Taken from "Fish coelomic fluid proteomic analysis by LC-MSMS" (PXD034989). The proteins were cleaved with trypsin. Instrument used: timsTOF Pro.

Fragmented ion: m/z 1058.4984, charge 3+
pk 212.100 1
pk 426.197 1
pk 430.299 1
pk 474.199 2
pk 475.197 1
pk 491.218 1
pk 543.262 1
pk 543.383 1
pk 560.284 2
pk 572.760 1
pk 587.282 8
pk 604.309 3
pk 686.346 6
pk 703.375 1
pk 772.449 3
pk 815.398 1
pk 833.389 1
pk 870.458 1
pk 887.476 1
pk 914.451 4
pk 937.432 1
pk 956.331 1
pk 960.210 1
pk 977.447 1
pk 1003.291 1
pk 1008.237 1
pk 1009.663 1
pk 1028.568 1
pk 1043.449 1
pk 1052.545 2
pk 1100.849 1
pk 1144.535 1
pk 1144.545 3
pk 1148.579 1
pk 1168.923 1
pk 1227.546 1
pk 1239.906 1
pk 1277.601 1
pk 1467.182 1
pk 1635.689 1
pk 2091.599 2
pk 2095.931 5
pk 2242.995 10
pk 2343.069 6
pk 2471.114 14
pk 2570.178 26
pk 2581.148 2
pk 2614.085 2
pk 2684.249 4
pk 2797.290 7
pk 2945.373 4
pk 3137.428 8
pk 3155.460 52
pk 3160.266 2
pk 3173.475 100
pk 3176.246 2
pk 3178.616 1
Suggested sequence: QTFNIVEVFSHPDFC[Carbamidomethyl]TSNYDNDIALVK
Confidence: strong, 90%
Competing matches: none
Elemental formula: C142H209N35O46S | Calculated monoisotopic mass: 3172.4812 Da | Mass error: -2.5 ppm | Matched intensity: 63% | Backbone bonds with an ion: 10 of 26 | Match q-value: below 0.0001 | Precursor neutral mass: 3172.473 Da
Explained peaks:
p	3173.475
y22	2570.178
y21	2471.114
y19	2242.995
b5-17	587.282
y24	2797.290
b6-17	686.346
y18	2095.931
b8-17	914.451
b5	604.309
y7	772.449
b4-17	474.199
b22-17	2614.085
y8	887.476
b4	491.218
y5	543.383
b7-17	815.398
b2-18	212.100
y21-17^2+	1227.546
b6	703.375
y8-17	870.458
y4	430.299